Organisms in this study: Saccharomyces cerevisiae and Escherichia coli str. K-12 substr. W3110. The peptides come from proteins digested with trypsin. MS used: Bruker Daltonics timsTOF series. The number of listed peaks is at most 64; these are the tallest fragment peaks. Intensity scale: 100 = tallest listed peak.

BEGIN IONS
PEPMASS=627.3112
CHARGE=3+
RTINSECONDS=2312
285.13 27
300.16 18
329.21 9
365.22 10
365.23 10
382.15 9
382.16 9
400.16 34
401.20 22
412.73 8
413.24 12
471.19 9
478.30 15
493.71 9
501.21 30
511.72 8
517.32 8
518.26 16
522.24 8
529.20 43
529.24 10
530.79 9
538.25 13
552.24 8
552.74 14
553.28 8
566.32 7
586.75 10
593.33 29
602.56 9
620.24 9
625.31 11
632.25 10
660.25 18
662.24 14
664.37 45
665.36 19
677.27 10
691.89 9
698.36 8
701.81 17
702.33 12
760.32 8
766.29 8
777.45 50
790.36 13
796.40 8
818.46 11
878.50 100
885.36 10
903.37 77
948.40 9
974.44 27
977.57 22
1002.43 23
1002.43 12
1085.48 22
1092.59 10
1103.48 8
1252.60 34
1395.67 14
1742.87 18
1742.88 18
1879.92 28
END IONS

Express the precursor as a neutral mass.
Subtract 1.00728 from the m/z and multiply the result by 3: 1878.912 Da.

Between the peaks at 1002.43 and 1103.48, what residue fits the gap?
Taking the difference yields 101.05, in agreement with threonine (T), residue mass 101.05.

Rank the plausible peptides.
1. HFDEMKDVTIADLFAK | 0.99

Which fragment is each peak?
285.13 [b2], 365.22 [y3], 382.15 [b3-H2O], 400.16 [b3], 401.20 [internal TIAD], 413.24 [internal IADL], 478.30 [y4], 501.21 [a4], 529.20 [b4], 552.24 [b9^2+], 593.33 [y5], 632.25 [a5], 660.25 [b5], 664.37 [y6], 701.81 [b12^2+], 777.45 [y7], 878.50 [y8], 885.36 [b7-H2O], 903.37 [b7], 974.44 [a8], 977.57 [y9], 1002.43 [b8], 1085.48 [b9-H2O], 1092.59 [y10], 1103.48 [b9], 1742.87 [y15], 1879.92 [p]

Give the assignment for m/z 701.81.
What appears at m/z 701.81 is b12^2+, namely the first 12 residues (HFDEMKDVTIAD), charge 2+.

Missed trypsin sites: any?
1 missed, following K6.

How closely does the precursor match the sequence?
Computed m/z 627.3135, giving -3.6 ppm error.

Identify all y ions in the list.
y3, y4, y5, y6, y7, y8, y9, y10 and y15.